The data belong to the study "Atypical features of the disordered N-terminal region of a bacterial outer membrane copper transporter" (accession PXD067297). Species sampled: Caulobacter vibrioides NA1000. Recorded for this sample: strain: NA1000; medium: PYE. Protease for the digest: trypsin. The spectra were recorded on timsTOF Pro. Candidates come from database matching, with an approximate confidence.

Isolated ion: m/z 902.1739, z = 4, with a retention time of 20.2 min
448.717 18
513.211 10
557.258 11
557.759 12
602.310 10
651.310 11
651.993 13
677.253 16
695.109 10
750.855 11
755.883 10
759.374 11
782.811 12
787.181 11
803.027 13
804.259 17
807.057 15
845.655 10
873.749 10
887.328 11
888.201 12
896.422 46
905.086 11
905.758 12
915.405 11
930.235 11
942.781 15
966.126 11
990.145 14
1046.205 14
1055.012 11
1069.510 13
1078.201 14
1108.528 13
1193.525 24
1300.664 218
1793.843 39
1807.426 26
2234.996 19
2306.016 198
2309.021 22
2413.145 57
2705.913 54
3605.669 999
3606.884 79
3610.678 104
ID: MPGPEQAAPQADPHAGHHMHHAPPPIPTDHAAER (prob. 60%)
Observed mass: 3604.666 Da
Peaks accounted for: 896.422 y8, 448.717 y8 2+, 602.310 y11 2+, 1300.664 y12, 2413.145 y22, 1193.525 b12, 915.405 b18 2+, 2306.016 b22, 3605.669 precursor